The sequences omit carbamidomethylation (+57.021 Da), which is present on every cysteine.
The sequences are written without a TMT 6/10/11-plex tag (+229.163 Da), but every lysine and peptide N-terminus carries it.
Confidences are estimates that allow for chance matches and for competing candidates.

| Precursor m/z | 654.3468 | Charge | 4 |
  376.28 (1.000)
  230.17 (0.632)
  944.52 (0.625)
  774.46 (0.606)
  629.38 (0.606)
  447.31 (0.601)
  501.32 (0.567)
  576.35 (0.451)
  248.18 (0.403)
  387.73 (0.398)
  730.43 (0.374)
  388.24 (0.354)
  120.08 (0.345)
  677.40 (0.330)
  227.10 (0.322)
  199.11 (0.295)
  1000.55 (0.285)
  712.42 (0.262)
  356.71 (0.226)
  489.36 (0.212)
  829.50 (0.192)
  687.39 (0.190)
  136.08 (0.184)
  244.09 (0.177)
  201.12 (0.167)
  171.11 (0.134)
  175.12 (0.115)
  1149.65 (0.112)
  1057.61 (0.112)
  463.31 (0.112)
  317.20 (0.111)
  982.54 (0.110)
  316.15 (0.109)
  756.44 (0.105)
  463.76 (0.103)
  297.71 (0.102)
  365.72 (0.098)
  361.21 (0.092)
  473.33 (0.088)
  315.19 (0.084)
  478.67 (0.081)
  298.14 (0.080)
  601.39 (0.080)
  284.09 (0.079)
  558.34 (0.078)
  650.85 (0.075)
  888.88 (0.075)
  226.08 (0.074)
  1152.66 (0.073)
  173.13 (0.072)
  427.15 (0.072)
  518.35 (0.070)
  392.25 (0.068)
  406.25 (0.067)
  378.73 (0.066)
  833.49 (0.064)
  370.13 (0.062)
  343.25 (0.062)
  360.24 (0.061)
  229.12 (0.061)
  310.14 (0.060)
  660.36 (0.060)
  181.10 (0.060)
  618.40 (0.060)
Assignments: 376.28 (y1), 447.31 (y2), 576.35 (y3), 677.40 (y4), 774.46 (y5), 387.73 (y5 2+), 1000.55 (y7), 317.20 (b1), 388.24 (b2), 501.32 (b3), 629.38 (b4), 730.43 (b5), 829.50 (b6), 944.52 (b7), 1057.61 (b8), 558.34 (y3-H2O), 756.44 (y5-H2O), 378.73 (y5-H2O 2+), 982.54 (y7-H2O), 712.42 (b5-H2O), 360.24 (a2), 473.33 (a3), 601.39 (a4), 171.11 (int. PT-CO), 173.13 (int. TV-CO), 181.10 (int. PT-H2O), 199.11 (int. PT), 201.12 (int. TV), 226.08 (int. NE-H2O), 227.10 (int. PE), 229.12 (int. DL), 244.09 (int. NE), 298.14 (int. APE), 316.15 (int. TVD), 230.17 (intact tag)
Best candidate: SALQTVDLNEGDAAPEPTEAK (almost certain, 99%)
Mods: only the fixed ones; Chemical formula: C106[13C]8H186N26[15N]2O41; Theoretical neutral mass: 2613.3539 Da; Intensity explained: 74%; Cleavages seen: 14 of 20; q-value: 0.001; Protein match: Breast carcinoma-amplified sequence 1 (BCAS1, O75363); Location: 411-431; Protein's organism: Homo sapiens; Cleavage: one end was not made by the enzyme; Stretches of unproven order: N9-A14, P15-E16

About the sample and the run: This one is from Homo sapiens. Digestion protease: trypsin. Recorded with HCD fragmentation (instrument: Q Exactive).